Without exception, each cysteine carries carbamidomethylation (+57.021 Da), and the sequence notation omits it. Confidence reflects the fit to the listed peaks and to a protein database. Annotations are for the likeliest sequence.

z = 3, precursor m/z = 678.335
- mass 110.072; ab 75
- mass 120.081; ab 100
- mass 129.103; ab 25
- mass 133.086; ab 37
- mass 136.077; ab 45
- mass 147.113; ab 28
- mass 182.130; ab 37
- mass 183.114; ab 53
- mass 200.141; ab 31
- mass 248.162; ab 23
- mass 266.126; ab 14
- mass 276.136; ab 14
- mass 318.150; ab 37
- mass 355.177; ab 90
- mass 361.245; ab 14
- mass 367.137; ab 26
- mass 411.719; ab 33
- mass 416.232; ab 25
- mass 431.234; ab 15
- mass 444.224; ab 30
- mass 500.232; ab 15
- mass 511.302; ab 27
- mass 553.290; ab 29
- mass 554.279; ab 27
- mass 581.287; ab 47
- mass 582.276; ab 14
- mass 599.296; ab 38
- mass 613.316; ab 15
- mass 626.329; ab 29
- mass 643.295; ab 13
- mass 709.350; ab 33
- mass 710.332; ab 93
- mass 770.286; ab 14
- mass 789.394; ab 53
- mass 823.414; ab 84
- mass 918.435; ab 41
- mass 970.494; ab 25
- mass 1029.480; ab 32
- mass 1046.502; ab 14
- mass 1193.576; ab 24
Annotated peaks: y1 = 147.113; y4 = 511.302; y5 = 626.329; y6 = 789.394; y7 = 918.435; y8 = 1046.502; y9 = 1193.576; b5 = 599.296; y1-H2O = 129.103; y8-NH3 = 1029.480; b4-H2O = 444.224; b5-H2O = 581.287; b5-NH3 = 582.276; b6-H2O = 709.350; b6-NH3 = 710.332; b6-H2O++ = 355.177; b7-NH3 = 823.414; b7-H2O++ = 411.719; b8-NH3 = 970.494; a2 = 200.141; internal HQ = 266.126; internal FQ = 276.136; internal DNH = 367.137; Imm-H = 110.072; Imm-F = 120.081; Imm-Y = 136.077
Best match: QVAYHQLFQEYDNHIK
How sure: 99%
Mods: none | Molecular formula: C93H133N25O27 | Monoisotopic mass: 2031.9803 Da | Bonds covered: 8 of 15 | Protein match: NF-kappa-B essential modulator (IKBKG, Q9Y6K9) | Location: 231-246 | Species: Homo sapiens | Residues the ladder does not order: Q1-H5, Q6-L7, N13-I15

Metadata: This one is from Homo sapiens. Fragmentation used: HCD.